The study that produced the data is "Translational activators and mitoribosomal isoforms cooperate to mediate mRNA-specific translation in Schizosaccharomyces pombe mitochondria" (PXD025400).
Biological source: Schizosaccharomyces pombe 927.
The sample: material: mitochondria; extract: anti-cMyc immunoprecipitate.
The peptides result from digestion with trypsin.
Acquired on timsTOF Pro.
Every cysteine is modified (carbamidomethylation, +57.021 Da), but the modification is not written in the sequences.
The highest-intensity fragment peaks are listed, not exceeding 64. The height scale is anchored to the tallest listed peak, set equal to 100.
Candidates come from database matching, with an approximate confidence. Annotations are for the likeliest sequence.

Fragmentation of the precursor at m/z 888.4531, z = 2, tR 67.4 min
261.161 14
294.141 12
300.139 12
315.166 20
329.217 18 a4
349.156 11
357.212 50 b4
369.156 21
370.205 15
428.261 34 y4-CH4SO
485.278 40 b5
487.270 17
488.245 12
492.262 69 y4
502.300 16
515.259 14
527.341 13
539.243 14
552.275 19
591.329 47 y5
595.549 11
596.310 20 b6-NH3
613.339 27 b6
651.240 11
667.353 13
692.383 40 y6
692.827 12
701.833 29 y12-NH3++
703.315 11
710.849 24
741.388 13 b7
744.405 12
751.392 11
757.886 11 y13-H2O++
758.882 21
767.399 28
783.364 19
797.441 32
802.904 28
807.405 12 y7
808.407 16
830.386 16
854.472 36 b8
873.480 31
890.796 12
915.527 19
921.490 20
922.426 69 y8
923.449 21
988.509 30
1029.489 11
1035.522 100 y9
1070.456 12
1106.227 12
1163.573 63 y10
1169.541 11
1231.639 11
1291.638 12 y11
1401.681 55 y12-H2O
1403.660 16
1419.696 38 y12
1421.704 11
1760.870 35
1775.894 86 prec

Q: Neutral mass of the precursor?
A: 1774.892 Da. Working: subtract the proton mass 1.00728 from the m/z, then multiply by 2.

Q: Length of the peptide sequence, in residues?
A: The peptide is 16 residues long.

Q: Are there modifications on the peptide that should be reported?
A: Yes (oxidation on M15).

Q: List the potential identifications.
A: TAAIQQQIDDTVGIM[Oxidation]R (confident, 99%)

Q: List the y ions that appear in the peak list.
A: y4, y5, y6, y7, y8, y9, y10, y11 and y12.

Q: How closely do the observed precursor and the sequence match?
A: Computed m/z 888.4515, giving +1.9 ppm error.

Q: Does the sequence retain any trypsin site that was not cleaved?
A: No.